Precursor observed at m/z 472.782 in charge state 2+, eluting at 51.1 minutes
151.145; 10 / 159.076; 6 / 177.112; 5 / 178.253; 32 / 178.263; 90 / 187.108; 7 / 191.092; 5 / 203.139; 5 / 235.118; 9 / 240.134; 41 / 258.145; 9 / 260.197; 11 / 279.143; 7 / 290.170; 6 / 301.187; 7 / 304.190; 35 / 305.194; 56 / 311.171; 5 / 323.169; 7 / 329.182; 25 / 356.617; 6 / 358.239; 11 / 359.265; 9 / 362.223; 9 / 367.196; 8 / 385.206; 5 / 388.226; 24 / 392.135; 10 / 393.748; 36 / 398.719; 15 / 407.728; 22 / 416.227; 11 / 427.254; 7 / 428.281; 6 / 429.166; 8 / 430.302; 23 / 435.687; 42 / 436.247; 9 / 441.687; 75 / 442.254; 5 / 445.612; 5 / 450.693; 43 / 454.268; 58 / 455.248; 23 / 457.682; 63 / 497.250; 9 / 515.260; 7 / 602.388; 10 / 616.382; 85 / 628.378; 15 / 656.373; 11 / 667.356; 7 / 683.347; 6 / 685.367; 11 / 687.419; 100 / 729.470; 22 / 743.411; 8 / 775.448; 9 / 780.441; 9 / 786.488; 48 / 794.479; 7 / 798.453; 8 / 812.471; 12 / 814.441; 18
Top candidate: ASVAWAVLK, firm
Mods: none | Chemical formula: C45H73N11O11 | Calculated mass: 943.5491 Da | Backbone bonds with an ion: 7 of 8 | Order not shown by the fragments: A1-S2
Labelled peaks: 260.20 y2 +LK | 359.27 y3 +V | 430.30 y4 +A | 616.38 y5 +W | 687.42 y6 +A | 786.49 y7 +V | 393.75 y7^2 | 159.08 b2 +AS | 258.15 b3 +V | 329.18 b4 +A | 515.26 b5 +W | 685.37 b7 +AV | 798.45 b8 +L | 240.13 b3-H2O | 311.17 b4-H2O | 497.25 b5-H2O | 667.36 b7-H2O | 780.44 b8-H2O | 301.19 a4

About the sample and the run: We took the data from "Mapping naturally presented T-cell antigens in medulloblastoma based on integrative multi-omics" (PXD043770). This one is from Homo sapiens. Experimental condition: material: brain tumor tissue; clinical group: medulloblastoma; extract: HLA class I immunoprecipitation (W6/32). Protease: none. Acquisition: CID on Orbitrap Fusion Lumos.